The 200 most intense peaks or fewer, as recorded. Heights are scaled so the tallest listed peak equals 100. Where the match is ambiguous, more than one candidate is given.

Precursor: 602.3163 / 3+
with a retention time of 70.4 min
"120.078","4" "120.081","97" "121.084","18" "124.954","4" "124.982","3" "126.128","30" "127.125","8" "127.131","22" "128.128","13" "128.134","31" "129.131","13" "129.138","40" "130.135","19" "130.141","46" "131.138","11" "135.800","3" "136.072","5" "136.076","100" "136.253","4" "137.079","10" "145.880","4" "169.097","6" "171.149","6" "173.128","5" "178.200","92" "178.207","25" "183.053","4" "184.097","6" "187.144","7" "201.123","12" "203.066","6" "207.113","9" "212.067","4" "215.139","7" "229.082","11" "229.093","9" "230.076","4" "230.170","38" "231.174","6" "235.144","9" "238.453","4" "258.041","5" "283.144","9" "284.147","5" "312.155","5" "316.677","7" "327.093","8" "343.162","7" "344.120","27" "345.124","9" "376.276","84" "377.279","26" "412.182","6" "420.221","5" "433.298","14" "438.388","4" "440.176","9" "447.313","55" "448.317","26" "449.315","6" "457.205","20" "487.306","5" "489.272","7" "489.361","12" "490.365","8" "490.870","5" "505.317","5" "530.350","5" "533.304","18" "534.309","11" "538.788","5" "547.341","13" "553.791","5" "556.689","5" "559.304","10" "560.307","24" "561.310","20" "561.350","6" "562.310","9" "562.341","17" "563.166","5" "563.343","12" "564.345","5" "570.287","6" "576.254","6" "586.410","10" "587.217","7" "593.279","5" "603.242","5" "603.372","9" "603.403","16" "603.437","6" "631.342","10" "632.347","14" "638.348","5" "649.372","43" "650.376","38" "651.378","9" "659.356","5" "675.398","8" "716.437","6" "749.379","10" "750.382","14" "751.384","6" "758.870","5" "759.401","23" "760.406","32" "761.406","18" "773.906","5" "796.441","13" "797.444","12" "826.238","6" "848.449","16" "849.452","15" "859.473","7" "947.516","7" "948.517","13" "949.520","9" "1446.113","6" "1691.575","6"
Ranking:
1. NNDLILYYFSDAK[TMT6plex] (0.99)
PTMs: a TMT 6/10/11-plex tag on K13 | Precursor error: +1.4 ppm | Intensity explained: 53% | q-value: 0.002 | Precursor neutral mass: 1803.927 Da | Residues whose order the peaks leave open: L6-Y8
Peaks accounted for: 120.08 = imm(F); 121.08 = imm(F)+i; 126.13 = tag reporter; 127.13 = tag reporter; 127.13 = tag reporter; 128.13 = tag reporter; 128.13 = tag reporter; 129.13 = tag reporter; 129.14 = tag reporter; 130.14 = tag reporter; 130.14 = tag reporter; 131.14 = tag reporter; 136.08 = imm(Y); 137.08 = imm(Y)+i; 203.07 = SD internal; 212.07 = b2-17; 229.09 = b2; 230.08 = ND internal; 230.17 = tag ion; 231.17 = tag ion+i; 316.68 = y4-17^2; 327.09 = b3-17; 343.16 = NDL internal; 344.12 = b3; 345.12 = b3+i; 376.28 = y1; 377.28 = y1+i; 440.18 = b4-17; 447.31 = y2; 448.32 = y2+i; 457.21 = b4; 562.34 = y3; 563.34 = y3+i; 564.35 = y3+2i; 570.29 = b5; 632.35 = y4-17; 649.37 = y4; 796.44 = y5; 797.44 = y5+i

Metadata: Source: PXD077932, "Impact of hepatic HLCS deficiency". Material from Mus musculus was analysed. Sample details: run type: fraction series; material: liver; genotype: Hlcs floxed; time: 24 h fasted; tmt mix: eGFP-injected control and iCre-injected Hlcs liver knockout; fraction: 3. Peptides were produced with trypsin as the protease. Spectra were recorded on Orbitrap Fusion Lumos using HCD fragmentation.